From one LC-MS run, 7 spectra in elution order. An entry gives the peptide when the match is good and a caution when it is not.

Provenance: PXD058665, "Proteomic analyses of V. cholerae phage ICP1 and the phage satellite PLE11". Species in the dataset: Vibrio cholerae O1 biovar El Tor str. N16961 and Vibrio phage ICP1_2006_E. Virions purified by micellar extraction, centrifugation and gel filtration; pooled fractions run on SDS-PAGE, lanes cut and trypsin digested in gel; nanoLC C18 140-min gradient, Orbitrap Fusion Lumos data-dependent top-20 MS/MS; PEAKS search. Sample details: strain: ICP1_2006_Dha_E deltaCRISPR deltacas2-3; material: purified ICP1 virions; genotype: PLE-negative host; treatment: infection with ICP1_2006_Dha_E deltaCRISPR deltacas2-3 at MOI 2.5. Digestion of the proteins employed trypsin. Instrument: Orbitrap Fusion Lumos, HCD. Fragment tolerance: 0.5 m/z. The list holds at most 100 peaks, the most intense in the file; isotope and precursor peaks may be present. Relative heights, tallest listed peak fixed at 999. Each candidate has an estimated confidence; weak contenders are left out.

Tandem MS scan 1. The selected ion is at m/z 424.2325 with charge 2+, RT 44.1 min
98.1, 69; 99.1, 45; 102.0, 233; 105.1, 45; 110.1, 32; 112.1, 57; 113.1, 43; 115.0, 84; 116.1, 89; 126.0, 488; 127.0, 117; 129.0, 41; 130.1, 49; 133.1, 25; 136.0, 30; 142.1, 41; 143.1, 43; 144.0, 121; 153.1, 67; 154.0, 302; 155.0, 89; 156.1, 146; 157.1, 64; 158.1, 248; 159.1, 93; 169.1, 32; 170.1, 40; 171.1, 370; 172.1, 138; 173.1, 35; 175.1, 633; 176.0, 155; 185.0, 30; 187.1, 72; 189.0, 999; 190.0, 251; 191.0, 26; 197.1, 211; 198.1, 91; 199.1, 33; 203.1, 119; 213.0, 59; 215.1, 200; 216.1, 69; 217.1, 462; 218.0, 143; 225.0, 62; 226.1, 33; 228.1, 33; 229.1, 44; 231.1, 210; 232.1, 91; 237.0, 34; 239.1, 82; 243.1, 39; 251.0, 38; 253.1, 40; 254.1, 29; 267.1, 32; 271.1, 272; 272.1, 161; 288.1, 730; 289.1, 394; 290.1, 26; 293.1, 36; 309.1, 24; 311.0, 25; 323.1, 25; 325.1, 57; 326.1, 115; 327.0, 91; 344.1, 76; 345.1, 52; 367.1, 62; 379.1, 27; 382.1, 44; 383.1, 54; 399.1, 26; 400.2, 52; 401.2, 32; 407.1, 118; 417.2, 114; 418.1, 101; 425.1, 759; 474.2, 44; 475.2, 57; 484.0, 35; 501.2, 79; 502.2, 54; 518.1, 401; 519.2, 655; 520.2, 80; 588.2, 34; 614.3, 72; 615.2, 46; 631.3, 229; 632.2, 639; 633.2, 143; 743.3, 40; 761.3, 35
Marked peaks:
- 189.0: a2
- 288.1: y2
- 175.1: y1
- 217.1: b2
- 518.1: y4
- 271.1: y2-NH3
- 631.3: y5
- 417.2: y3
- 501.2: y4-NH3
- 614.3: y5-NH3
- 400.2: y3-NH3
- 399.1: y3-H2O
Peptide: SEITELR, good, 90%
Precursor neutral mass: 846.450 Da

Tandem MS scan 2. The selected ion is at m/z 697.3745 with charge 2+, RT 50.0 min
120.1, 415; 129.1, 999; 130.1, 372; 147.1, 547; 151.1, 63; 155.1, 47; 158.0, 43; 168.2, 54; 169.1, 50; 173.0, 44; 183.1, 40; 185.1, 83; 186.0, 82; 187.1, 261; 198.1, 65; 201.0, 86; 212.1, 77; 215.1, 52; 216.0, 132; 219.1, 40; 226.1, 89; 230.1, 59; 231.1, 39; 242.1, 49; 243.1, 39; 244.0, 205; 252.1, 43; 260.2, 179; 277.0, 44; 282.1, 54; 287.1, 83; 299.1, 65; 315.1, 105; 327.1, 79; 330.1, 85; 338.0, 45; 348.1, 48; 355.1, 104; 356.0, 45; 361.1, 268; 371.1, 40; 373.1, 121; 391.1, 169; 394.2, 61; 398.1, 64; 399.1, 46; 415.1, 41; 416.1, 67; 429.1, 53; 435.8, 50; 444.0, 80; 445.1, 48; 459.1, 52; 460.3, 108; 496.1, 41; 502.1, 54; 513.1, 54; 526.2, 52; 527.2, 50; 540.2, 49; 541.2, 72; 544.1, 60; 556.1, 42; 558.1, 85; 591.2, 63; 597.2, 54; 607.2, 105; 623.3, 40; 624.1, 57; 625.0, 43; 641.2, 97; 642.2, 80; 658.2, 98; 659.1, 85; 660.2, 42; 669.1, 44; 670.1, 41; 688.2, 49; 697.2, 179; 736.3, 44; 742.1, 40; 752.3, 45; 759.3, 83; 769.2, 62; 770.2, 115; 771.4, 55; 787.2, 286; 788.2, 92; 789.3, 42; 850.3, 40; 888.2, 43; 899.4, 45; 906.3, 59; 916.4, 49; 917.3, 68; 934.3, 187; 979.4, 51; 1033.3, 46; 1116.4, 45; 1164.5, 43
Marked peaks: no ion series assigned
Peptide: unidentified
Precursor neutral mass: 1392.734 Da

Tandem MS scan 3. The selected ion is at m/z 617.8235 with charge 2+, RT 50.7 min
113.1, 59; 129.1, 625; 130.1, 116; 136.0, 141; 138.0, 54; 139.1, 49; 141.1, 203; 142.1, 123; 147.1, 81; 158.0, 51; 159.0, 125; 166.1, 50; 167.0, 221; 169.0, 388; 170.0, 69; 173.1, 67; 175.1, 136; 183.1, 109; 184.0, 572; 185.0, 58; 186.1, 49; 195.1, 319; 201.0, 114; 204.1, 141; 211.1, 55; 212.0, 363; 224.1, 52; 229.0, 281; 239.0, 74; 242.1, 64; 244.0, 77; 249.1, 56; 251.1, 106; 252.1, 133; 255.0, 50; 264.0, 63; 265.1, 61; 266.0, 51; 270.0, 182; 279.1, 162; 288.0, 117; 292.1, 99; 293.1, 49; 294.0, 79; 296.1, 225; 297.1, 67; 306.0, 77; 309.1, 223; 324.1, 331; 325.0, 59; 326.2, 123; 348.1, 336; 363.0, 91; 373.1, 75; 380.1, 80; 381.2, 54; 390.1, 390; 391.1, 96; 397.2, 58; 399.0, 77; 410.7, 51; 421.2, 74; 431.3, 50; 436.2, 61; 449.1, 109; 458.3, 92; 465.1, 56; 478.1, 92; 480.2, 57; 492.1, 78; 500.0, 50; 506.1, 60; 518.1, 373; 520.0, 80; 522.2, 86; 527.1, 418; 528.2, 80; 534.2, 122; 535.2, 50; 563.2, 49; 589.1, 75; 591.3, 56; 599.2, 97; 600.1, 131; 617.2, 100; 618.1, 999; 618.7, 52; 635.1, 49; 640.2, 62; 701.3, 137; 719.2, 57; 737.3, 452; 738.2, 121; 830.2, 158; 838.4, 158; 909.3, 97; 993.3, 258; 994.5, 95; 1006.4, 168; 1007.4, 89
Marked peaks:
- 129.1: y1-H2O
- 737.3: y6
- 527.1: y4
- 390.1: y3
- 212.0: b2-NH3
- 229.0: b2
- 309.1: b3-NH3
- 1006.4: y9
- 838.4: y7
- 204.1: y2
- 159.0: imm(W)
- 326.2: b3
- 738.2: y6 iso1
- 201.0: a2
- 909.3: y8
- 391.1: y3 iso1
- 1007.4: y9 iso1
- 147.1: y1
- 528.2: y4 iso1
- 380.1: b4-NH3
- 373.1: y3-NH3
- 640.2: y5
- 397.2: b4
- 480.2: b5-H2O
Peptide: NNPATPIHWGK, firm, 99%
Precursor neutral mass: 1233.632 Da

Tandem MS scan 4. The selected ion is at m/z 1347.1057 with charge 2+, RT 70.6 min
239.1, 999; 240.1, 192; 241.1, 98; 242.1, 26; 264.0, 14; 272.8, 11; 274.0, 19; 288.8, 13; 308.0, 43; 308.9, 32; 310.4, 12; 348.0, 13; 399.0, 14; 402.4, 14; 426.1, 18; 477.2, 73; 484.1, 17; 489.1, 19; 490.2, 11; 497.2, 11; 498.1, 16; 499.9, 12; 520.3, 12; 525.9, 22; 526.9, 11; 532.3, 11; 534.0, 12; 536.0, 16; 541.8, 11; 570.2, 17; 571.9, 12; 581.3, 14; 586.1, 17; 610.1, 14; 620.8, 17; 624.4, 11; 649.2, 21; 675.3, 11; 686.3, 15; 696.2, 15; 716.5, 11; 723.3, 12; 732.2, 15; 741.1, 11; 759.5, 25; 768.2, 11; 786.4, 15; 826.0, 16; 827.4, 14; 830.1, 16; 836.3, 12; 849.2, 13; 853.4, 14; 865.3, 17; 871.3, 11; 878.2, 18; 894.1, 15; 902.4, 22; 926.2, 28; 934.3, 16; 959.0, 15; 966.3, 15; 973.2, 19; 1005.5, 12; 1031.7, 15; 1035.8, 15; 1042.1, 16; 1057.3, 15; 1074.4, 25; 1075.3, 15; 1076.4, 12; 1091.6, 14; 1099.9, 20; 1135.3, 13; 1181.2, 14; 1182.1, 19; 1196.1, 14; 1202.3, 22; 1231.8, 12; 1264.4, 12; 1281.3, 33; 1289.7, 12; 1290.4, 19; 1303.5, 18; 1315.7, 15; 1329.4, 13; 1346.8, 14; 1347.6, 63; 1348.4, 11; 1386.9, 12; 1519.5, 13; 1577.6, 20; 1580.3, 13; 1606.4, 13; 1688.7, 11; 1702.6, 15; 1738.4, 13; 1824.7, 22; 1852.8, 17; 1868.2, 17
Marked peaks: no ion series assigned
Peptide: unassigned
Precursor neutral mass: 2692.197 Da

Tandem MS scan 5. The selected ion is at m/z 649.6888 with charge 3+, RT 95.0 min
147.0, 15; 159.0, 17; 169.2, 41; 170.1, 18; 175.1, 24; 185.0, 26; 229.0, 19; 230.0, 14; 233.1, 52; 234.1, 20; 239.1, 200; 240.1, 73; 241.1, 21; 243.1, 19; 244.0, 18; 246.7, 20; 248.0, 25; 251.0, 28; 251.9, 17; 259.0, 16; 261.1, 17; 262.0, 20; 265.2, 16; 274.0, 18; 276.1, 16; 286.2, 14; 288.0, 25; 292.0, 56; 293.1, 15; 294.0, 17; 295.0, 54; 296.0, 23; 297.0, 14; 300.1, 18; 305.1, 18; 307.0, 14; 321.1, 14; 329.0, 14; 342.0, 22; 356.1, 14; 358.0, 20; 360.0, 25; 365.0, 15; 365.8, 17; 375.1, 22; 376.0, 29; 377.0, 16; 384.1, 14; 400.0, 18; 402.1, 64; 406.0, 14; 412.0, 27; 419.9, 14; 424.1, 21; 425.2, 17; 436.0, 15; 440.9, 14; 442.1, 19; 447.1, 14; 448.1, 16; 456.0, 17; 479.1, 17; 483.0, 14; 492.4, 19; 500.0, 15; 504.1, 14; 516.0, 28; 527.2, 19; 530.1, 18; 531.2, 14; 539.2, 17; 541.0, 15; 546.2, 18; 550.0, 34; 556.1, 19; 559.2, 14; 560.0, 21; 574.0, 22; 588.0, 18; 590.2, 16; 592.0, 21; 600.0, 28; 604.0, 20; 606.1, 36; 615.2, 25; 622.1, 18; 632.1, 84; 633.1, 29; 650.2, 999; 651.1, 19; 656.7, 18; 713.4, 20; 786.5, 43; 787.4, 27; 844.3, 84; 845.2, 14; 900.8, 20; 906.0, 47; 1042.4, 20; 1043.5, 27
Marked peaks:
- 632.1: y5
- 844.3: y14 2+
- 233.1: a2
- 786.5: y13 2+
- 376.0: b3
- 633.1: y5 iso1
- 600.0: y10 2+
- 175.1: y1
- 375.1: y3
- 262.0: y2
- 1042.4: y9
- 261.1: b2
Peptide: M(ox)IDFLLRPEIAEQISR, good, 95%
Precursor neutral mass: 1946.045 Da

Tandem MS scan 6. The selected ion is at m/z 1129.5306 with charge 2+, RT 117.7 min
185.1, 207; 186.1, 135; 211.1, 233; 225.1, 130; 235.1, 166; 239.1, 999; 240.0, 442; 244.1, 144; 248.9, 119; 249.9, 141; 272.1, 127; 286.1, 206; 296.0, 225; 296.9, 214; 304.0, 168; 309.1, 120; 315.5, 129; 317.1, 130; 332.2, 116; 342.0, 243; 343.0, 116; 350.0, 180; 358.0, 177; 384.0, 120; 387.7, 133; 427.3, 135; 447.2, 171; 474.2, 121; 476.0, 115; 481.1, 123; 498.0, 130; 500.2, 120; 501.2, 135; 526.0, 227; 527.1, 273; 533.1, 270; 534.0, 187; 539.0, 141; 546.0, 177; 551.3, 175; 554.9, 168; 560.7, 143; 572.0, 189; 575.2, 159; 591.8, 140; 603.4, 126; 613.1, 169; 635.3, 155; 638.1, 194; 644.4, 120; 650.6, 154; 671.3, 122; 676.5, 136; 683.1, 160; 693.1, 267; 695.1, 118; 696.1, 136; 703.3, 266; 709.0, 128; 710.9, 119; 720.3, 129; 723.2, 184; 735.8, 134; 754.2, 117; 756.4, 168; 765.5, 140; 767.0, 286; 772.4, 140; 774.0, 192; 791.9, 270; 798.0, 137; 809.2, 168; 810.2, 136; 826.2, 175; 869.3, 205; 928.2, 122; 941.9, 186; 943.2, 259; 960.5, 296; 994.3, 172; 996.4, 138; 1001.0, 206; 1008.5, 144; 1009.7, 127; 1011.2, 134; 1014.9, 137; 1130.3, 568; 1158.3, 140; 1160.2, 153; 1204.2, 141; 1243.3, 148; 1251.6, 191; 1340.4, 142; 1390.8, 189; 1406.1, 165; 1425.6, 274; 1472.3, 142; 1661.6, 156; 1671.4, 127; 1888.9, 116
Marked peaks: no ion series assigned
Peptide: unknown
Precursor neutral mass: 2257.047 Da

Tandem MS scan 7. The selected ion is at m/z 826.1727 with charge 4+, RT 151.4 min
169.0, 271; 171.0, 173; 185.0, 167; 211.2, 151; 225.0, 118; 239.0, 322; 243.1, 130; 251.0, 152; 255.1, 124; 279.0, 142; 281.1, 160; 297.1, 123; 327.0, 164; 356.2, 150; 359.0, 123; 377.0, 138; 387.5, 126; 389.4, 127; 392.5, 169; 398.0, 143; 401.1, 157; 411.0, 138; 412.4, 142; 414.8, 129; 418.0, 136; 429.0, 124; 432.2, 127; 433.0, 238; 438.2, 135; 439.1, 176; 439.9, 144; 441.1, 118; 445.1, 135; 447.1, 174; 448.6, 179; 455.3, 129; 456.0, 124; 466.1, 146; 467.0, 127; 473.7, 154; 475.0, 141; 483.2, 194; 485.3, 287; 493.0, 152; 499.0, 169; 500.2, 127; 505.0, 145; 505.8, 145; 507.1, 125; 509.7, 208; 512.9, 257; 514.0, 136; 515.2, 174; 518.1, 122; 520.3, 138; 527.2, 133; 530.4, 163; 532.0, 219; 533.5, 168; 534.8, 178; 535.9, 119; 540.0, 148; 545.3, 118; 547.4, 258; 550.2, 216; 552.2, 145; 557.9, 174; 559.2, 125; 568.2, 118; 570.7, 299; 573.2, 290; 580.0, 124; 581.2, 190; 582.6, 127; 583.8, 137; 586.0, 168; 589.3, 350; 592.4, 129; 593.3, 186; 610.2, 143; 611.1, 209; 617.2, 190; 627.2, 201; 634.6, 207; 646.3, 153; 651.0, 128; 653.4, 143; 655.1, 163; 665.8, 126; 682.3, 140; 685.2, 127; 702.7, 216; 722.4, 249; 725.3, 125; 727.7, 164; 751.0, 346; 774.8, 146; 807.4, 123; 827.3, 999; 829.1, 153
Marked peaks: no ion series assigned
Peptide: no reliable match
Precursor neutral mass: 3300.662 Da